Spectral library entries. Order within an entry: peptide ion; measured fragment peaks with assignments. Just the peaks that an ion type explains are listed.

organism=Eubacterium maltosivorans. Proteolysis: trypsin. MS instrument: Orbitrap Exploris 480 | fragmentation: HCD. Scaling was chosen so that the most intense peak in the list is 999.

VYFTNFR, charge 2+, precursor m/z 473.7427
- (120.081,53) = imm(F)
- (136.076,658) = imm(Y)
- (175.119,57) = y1
- (235.144,461) = a2
- (263.138,107) = b2
- (305.161,27) = y2-NH3
- (419.203,44) = y3-NH3
- (436.227,51) = y3
- (537.279,267) = y4
- (666.332,70) = y5-H2O
- (684.345,999) = y5
- (847.407,320) = y6
Certainty: 0.99